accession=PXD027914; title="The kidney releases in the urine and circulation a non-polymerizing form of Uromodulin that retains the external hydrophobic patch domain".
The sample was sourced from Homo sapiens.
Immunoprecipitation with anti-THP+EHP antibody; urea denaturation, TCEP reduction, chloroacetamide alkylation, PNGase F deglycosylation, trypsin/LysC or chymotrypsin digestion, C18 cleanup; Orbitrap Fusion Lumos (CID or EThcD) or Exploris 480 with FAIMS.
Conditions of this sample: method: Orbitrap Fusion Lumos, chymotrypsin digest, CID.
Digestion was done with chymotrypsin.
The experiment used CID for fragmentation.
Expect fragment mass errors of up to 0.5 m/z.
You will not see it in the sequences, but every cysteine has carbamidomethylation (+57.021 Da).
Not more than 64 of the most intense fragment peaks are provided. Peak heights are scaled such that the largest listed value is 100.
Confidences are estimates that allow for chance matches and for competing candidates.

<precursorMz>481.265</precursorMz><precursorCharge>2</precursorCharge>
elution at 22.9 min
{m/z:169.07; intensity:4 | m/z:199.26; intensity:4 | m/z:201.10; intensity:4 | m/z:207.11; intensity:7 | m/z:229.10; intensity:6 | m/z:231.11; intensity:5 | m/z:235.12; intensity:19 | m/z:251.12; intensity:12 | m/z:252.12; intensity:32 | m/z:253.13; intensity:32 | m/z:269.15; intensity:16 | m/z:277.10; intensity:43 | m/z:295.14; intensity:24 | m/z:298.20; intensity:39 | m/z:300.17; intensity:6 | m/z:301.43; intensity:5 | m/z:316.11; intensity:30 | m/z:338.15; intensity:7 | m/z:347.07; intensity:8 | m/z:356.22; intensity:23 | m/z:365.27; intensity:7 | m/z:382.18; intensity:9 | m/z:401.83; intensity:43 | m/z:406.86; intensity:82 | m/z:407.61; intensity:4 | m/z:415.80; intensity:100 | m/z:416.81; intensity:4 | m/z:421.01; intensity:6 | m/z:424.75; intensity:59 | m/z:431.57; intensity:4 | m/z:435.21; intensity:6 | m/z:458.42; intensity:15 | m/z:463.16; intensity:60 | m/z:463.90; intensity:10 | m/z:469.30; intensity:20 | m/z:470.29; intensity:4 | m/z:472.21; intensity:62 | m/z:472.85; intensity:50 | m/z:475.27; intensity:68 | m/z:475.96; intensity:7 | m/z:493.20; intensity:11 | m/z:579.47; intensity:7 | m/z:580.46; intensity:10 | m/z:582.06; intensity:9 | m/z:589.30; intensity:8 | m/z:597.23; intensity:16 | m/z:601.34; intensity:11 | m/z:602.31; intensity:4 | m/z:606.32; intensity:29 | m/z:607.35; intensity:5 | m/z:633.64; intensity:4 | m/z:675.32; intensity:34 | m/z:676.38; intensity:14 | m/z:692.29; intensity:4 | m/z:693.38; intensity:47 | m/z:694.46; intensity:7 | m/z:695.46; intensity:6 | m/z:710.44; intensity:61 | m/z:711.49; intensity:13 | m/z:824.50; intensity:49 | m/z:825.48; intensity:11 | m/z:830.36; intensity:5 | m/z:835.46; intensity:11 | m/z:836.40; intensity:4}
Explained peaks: y2 (269.15), y3 (356.22), y4 (469.30), y5 (597.23), y6 (710.44), y7 (824.50), b2 (252.12), b3 (365.27), b4 (493.20), b5 (606.32), b6 (693.38), b7 (830.36), b7++ (415.80), y2-H2O (251.12), y3-H2O (338.15), b2-NH3 (235.12), b4-H2O (475.27), b5-NH3 (589.30), precursor-H2O++ (472.21), y4 isotope (470.29), b5 isotope (607.35), b6 isotope (694.46), y6 isotope (711.49), y7 isotope (825.48)
Proposed peptide: HNIQISHL 0.99
Modifications: none | Elemental formula: C42H68N14O12 | Theoretical neutral mass: 960.5141 Da | Cleavages seen: 7 of 7 | From protein: Cholesteryl ester transfer protein (CETP, P11597) | Protein's organism: Homo sapiens | Precursor neutral mass: 960.515 Da